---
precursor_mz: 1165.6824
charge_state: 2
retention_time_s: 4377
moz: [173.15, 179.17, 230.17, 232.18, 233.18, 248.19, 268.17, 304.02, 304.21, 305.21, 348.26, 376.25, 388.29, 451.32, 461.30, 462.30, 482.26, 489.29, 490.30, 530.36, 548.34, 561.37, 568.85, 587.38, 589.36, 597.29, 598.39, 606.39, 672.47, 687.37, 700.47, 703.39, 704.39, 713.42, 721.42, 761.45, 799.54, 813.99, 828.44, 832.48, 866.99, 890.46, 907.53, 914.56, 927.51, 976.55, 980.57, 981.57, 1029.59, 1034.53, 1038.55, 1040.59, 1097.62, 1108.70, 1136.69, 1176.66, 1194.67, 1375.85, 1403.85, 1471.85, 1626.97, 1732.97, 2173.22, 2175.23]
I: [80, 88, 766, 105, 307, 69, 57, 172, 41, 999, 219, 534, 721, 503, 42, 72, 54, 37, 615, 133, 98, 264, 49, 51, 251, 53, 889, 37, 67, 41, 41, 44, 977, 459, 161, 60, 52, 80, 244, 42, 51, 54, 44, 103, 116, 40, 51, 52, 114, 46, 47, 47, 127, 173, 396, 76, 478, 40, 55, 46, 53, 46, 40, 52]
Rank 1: (tmtpro)-ANVDK(tmtpro)PGLVDDFK(tmtpro), confident
Mods: a TMTpro tag on the N-terminus, a TMTpro tag on K5 and a TMTpro tag on K13; Chemical formula: C87[13C]21H175N19[15N]6O30; Monoisotopic mass: 2329.3463 Da; Share of listed intensity explained: 70%; Cleavages seen: 12 of 12; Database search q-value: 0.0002; Neutral mass: 2329.350 Da; Residues whose order the peaks leave open: none
Ion assignments:
whole tag	305.21
b4	704.39
y2	598.39
b2	490.30
b1	376.25
y1	451.32
y8	1194.67
y3	713.42
b5	1136.69
a3	561.37
b3	589.36
y4	828.44
a1	348.26
a5	1108.70
internal-K(tmtpro)P	530.36
y7	1097.62
y5	927.51
internal-DK(tmtpro)	548.34
y9 2+	813.99
y8-H2O	1176.66
a2	462.30
internal-NVDK(tmtpro)	761.45
internal-PGL	268.17
b8	1403.85
internal-PGLVD	482.26
internal-PGLVDD	597.29
y9	1626.97
b11 2+	866.99
internal-K(tmtpro)PG	587.38
y6	1040.59
b11	1732.97
b4-NH3	687.37
internal-K(tmtpro)PGL	700.47
a8	1375.85

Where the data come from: The sample derives from Rattus norvegicus. Conditions of this sample: strain: Wistar (RjHan:WI), male; material: liver; fraction: 1. The proteins underwent trypsin digestion. For these measurements the instrument was Q Exactive HF and fragmentation was done by HCD.